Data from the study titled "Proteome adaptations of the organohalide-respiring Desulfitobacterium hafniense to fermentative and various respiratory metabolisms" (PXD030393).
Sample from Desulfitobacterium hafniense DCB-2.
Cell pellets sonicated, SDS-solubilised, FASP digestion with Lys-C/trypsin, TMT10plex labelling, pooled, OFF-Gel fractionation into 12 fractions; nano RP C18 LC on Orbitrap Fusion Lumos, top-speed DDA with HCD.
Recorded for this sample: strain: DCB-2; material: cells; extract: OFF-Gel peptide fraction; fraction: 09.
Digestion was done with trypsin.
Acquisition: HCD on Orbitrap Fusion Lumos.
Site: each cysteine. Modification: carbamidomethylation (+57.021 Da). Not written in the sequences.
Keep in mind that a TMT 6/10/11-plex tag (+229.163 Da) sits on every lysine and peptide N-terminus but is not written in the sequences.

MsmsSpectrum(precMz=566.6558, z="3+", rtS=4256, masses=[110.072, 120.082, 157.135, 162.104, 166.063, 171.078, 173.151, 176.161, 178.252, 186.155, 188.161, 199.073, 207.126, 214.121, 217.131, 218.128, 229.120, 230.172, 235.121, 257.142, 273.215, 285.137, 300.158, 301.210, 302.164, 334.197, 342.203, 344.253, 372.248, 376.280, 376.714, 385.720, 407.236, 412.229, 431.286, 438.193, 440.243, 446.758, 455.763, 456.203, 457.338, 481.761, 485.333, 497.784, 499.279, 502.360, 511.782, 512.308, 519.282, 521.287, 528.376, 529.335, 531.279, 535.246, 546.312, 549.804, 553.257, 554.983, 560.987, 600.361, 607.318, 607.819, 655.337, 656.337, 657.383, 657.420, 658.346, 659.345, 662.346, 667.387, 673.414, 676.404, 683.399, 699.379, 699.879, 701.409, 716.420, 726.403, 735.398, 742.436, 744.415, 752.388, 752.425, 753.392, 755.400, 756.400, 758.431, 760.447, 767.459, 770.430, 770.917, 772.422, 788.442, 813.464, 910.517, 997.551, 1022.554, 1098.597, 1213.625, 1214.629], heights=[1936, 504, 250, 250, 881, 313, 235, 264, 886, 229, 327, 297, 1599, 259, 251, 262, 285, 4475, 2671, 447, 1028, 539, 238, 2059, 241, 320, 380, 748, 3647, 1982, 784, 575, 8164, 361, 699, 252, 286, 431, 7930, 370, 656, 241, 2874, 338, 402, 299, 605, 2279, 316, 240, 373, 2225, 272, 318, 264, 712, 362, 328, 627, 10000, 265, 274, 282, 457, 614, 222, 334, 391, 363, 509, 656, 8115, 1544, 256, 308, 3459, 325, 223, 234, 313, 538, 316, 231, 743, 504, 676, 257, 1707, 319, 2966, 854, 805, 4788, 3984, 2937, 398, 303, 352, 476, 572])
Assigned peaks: [(110.072, "imm H"), (120.082, "imm F"), (207.126, "internal-PH-CO"), (229.120, "internal-ID"), (230.172, "tag ion"), (235.121, "internal-PH"), (257.142, "internal-HF-CO"), (273.215, "a1+"), (285.137, "internal-HF"), (300.158, "internal-AID"), (301.210, "b1+"), (344.253, "a2+"), (372.248, "b2+"), (376.280, "y1+"), (407.236, "y4++"), (438.193, "internal-HFH[Oxidation]"), (455.763, "y5++"), (457.338, "a3+"), (485.333, "b3+"), (499.279, "y6++"), (511.782, "b8++"), (512.308, "y2-NH3+"), (529.335, "y2+"), (535.246, "internal-PHFH[Oxidation]"), (549.804, "y7++"), (600.361, "b4+"), (607.318, "y8++"), (607.819, "y8++ 13C"), (673.414, "a5+"), (676.404, "y3+"), (683.399, "b5-H2O+"), (699.379, "y10++"), (699.879, "y10++ 13C"), (701.409, "b5+"), (760.447, "a6+"), (770.430, "b6-H2O+"), (788.442, "b6+"), (813.464, "y4+"), (910.517, "y5+"), (997.551, "y6+"), (1022.554, "b8+"), (1098.597, "y7+"), (1213.625, "y8+"), (1214.629, "y8+ 13C")]
Sequence: AAIDTSPHFH[Oxidation]K
Estimated probability: 90%
Modified residues: oxidation on H10
Calculated mass: 1696.9302 Da
Matched intensity: 80%
Backbone bonds with an ion: 10 of 10
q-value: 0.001
Protein match: Superfamily I DNA/RNA helicase (Dhaf_0634, B8FV53)
Position in protein: 576-586
Species: Desulfitobacterium hafniense
Neutral mass: 1696.946 Da
Order not fixed by the main ion series: none